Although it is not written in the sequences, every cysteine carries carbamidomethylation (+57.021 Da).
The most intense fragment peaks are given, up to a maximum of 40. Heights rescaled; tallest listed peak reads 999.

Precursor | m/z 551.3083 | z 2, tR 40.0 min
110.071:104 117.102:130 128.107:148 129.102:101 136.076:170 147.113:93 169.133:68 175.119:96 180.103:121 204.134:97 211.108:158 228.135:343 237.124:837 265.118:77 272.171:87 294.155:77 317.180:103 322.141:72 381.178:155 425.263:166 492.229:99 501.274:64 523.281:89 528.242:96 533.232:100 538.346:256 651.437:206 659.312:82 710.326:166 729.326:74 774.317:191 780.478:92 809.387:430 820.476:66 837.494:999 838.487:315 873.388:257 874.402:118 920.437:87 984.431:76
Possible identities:
* TYGEILHLR, probability 0.99
Calculated monoisotopic mass: 1100.5978 Da
Stretches of unproven order: T1-Y2, H7-L8
Labelled peaks:
mz,ion
110.071,Imm-H
136.076,Imm-Y
175.119,y1
237.124,a2
265.118,b2
322.141,b3
425.263,y3
538.346,y4
651.437,y5
780.478,y6
820.476,y7-17
837.494,y7

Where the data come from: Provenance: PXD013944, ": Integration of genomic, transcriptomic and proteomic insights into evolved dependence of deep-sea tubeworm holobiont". The sample: organism: Paraescarpia echinospica with endosymbiont; material: trophosome; setting: deep-sea cold seep. Proteolysis: trypsin. Which instrument? LTQ Orbitrap.